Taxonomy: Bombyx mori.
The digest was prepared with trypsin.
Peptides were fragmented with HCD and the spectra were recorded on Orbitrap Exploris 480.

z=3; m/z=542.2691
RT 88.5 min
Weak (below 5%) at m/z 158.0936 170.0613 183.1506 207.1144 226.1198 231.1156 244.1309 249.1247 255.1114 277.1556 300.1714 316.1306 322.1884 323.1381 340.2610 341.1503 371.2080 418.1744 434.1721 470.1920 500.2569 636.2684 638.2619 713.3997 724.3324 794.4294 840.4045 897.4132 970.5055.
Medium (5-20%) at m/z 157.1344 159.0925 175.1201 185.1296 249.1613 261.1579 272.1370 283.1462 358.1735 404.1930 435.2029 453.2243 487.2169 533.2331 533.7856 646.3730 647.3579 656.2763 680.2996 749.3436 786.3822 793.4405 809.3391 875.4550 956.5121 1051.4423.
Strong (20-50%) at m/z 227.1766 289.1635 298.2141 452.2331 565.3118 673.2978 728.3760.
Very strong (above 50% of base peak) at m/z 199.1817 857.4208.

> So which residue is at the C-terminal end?
Arginine, i.e. R.

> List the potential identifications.
LLLAYGGQEFEDNR (good); else YDKDNLFYIYNR as its M+1 isotope (speculative)
The evidence is split between these peptides.

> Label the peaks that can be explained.
y_1-NH3: 158.0936
y_1: 175.1201
a_2: 199.1817
b_2: 227.1766
y_2-NH3: 272.1370
y_2: 289.1635
int LLA: 298.2141
b_3: 340.2610
y_3: 404.1930
y_4: 533.2331
y_5: 680.2996
y_6: 809.3391
y_9: 1051.4423

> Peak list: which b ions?
b2 and b3.

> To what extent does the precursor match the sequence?
That is an error of -2.3 ppm, since the calculated m/z is 542.2704.

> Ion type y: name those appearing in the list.
y1, y2, y3, y4, y5, y6 and y9.